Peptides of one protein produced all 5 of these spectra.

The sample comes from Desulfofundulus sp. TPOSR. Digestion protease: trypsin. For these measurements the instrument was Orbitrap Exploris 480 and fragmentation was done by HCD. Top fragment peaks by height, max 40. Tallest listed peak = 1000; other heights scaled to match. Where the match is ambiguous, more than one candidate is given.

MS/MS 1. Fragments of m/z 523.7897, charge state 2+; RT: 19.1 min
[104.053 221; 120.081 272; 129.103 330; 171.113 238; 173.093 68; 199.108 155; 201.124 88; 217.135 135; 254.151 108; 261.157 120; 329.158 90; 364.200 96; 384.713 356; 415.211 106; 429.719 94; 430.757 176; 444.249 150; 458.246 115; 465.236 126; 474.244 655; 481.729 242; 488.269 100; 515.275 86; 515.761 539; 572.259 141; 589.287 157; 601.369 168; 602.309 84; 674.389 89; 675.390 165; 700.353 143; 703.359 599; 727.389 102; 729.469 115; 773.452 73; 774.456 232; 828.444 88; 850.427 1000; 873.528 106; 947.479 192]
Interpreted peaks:
imm. M	104.053
y1-H2O	129.103
y3	261.157
b7-H2O^2	384.713
y8^2	430.757
y9^2	488.269
prec-NH3^2	515.275
y6	601.369
y7	729.469
Putative peptide: ADMKNLLGGK
Estimated probability: 0.99

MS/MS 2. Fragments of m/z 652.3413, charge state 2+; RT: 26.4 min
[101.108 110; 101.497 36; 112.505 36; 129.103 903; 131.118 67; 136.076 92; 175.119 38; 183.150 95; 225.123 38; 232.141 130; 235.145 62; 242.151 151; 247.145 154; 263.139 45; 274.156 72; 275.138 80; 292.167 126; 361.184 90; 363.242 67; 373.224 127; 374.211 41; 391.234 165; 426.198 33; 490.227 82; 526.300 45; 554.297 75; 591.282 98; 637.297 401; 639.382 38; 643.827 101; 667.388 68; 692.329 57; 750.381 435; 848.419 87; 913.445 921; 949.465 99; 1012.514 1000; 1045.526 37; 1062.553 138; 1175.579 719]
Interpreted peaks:
a1	101.108
imm. Y	136.076
y1	175.119
y2	232.141
int(YV-CO)	235.145
int(YV)	263.139
b2-H2O	274.156
b2-NH3	275.138
b2	292.167
y3	361.184
a3	363.242
b3-H2O	373.224
b3-NH3	374.211
b3	391.234
y4	490.227
b4	554.297
y5	637.297
prec-NH3^2	643.827
b5	667.388
y6	750.381
y7	913.445
y8	1012.514
y9	1175.579
Putative peptide: KYVYLFEEGR
Estimated probability: 0.99

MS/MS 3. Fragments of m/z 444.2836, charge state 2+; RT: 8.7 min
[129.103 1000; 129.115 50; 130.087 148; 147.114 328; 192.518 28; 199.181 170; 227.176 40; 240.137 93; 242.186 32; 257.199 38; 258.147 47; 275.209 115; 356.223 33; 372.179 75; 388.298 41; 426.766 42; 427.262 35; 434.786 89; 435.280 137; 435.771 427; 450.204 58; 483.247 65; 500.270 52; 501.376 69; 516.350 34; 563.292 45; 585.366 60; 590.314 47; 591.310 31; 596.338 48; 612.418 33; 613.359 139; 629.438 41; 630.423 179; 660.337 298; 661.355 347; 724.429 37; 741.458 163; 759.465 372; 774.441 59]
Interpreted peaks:
y1-H2O	129.103
y1-NH3	130.087
y1	147.114
int(LL-CO)	199.181
int(LL)	227.176
b2-H2O	240.137
int(LK)	242.186
y2-H2O	257.199
b2	258.147
y2	275.209
int(ELL)	356.223
int(EEL)	372.179
y3	388.298
prec-H2O^2	435.280
prec-NH3^2	435.771
b4-NH3	483.247
b4	500.270
y4	501.376
a5	585.366
b5-NH3	596.338
y5-H2O	612.418
b5	613.359
y5	630.423
b6-NH3	724.429
b6	741.458
y6	759.465
Putative peptide: KEELLKK
Estimated probability: 0.99

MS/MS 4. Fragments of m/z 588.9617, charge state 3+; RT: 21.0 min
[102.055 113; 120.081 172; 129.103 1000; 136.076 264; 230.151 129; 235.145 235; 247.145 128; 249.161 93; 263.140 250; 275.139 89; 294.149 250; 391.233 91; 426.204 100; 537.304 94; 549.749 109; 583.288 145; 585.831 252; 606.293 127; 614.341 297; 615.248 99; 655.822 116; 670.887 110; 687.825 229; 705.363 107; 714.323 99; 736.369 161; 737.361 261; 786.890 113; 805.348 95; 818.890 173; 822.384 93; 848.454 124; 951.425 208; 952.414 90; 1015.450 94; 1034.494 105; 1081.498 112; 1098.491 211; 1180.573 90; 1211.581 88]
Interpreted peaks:
imm. E	102.055
imm. F	120.081
y1-H2O	129.103
imm. Y	136.076
y2-CH4SO	230.151
int(YV-CO)	235.145
int(YV)	263.140
b2-NH3	275.139
y2	294.149
b3	391.233
int(YVY)	426.204
y9^2	549.749
prec-NH3^3	583.288
y10^2	606.293
y11-CH4SO^2	655.822
y11^2	687.825
y12-CH4SO^2	705.363
b12^2	736.369
y12^2	737.361
y13-CH4SO^2	786.890
y7-NH3	805.348
y13^2	818.890
y7	822.384
y8	951.425
y9-CH4SO	1034.494
y9	1098.491
y10	1211.581
Putative peptide: KYVYLFEEGRADM(ox)K
Estimated probability: 0.99

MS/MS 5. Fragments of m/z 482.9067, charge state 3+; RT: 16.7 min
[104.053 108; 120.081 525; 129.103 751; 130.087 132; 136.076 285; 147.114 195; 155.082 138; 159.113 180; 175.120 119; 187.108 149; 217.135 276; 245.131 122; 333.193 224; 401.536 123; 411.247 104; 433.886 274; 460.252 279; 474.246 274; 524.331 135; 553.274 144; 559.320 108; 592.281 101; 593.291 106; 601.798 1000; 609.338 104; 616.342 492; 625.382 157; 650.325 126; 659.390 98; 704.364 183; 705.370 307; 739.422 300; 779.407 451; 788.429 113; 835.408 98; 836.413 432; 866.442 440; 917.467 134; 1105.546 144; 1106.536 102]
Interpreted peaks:
imm. M	104.053
imm. F	120.081
y1-H2O	129.103
y1-NH3	130.087
y1	147.114
a2	217.135
b2	245.131
y10^3	401.536
y11^3	433.886
y9^2	553.274
y10-NH3^2	593.291
y10^2	601.798
y11^2	650.325
y5	659.390
y6	788.429
y7	917.467
y9	1105.546
Putative peptide: FPPGMEEQVREK
Estimated probability: 0.99
Apparently also in the isolation window: VSYGVGVER (2+), giving y1 175.120, b2 187.108, y4 460.252, y5 559.320, y6 616.342, y7 779.407, y8 866.442

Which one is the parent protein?
Pyruvate, phosphate dikinase (SAMN02745219_00017, A0A1M6A5N3, Desulfofundulus thermosubterraneus).

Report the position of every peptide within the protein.
KYVYLFEEGR (5-14), KYVYLFEEGRADMK (5-18), ADMKNLLGGK (15-24), FPPGMEEQVREK (59-70), KEELLKK (651-657).

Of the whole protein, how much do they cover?
They account for 39 of the protein's 880 residues (4%).